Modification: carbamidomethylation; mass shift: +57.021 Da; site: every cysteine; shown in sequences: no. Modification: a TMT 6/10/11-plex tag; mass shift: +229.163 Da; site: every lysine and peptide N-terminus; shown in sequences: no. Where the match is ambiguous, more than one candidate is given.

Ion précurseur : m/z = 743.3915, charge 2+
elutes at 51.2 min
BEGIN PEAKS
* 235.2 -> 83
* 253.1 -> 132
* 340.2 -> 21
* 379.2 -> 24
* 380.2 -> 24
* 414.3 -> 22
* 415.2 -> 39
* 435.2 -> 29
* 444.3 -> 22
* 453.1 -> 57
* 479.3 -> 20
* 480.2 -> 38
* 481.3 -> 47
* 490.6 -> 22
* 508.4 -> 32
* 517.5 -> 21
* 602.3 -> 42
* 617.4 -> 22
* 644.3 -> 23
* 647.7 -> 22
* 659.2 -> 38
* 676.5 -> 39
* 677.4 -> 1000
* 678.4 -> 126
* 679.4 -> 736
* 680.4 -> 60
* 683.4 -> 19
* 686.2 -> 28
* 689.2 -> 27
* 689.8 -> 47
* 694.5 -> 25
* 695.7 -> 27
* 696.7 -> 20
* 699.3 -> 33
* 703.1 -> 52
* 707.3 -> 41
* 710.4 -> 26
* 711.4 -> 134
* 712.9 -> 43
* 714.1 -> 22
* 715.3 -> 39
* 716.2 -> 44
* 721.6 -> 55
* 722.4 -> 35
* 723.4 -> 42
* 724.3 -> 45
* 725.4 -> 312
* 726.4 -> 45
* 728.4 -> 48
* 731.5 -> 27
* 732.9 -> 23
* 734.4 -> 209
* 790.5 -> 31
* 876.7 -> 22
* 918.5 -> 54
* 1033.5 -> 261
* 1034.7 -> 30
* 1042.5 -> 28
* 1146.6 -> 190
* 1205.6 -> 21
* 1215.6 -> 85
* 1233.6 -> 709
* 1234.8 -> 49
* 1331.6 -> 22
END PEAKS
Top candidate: TLSASTQDLSPH, very high
Error: +0.7 ppm
Bond coverage: 7 of 11
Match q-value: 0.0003
Precursor neutral mass: 1484.768 Da
Residues the ladder does not order: T1-L2, S3-A4, S5-T6, P11-H12
Peaks accounted for: {"235.2": "y2-H2O", "253.1": "y2", "340.2": "y3", "435.2": "y4-H2O", "444.3": "b2", "453.1": "y4", "602.3": "b4", "734.4": "p-H2O^2", "790.5": "b6", "918.5": "b7", "1033.5": "b8", "1042.5": "y10", "1146.6": "b9", "1205.6": "a10", "1215.6": "b10-H2O", "1233.6": "b10", "1234.8": "b10 13C"}

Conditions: Source organism: Homo sapiens. Conditions of this sample: fraction: 17. Protease for the digest: trypsin. Peptides were fragmented with CID and the spectra were recorded on Orbitrap Fusion Lumos. Low-resolution MS/MS; allow 0.5 m/z on fragment masses.